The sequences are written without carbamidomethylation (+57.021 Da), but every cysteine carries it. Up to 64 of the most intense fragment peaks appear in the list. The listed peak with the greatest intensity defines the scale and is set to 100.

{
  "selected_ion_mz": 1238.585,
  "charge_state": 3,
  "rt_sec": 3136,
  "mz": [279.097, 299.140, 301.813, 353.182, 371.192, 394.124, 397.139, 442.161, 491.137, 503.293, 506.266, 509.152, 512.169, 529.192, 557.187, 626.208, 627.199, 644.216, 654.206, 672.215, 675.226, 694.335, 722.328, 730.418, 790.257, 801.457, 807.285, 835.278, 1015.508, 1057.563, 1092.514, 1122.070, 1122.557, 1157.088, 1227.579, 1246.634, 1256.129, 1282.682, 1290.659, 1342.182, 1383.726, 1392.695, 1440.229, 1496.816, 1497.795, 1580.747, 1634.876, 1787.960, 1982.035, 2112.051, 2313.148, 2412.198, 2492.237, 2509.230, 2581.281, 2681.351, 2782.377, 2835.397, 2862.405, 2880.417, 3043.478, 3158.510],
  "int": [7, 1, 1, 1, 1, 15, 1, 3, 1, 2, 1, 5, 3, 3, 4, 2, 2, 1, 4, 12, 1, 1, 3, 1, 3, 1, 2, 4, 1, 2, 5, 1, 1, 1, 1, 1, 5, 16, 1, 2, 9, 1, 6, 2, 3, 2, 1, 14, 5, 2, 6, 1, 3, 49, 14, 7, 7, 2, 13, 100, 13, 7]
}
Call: YDDYDYPTTAPVAMEGHPGHLTPQQQAQVSQLR
Match probability: 0.99
PTMs: none; Chemical formula: C162H241N45O54S; Intensity explained: 40%; Backbone bonds with an ion: 19 of 32; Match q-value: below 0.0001
Matched peaks: 279.097 is b2; 371.192 is int(PTTA); 394.124 is b3; 442.161 is int(YDY); 503.293 is y4; 509.152 is int(DDYD); 529.192 is a4; 557.187 is b4; 644.216 is a5; 654.206 is b5-H2O; 672.215 is b5; 730.418 is y6; 801.457 is y7; 807.285 is a6; 835.278 is b6; 1057.563 is y9; 1157.088 is y21²⁺; 1246.634 is y23-NH3²⁺; 1282.682 is y11; 1290.659 is y24²⁺; 1383.726 is y12; 1440.229 is y27²⁺; 1496.816 is y13; 1787.960 is y16; 1982.035 is y18; 2313.148 is y21; 2412.198 is y22; 2492.237 is y23-NH3; 2681.351 is y25; 2782.377 is y26; 2862.405 is y27-NH3

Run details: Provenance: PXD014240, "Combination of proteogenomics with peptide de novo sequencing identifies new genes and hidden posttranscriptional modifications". The origin of the sample is Sordaria macrospora. Cleaved with trypsin.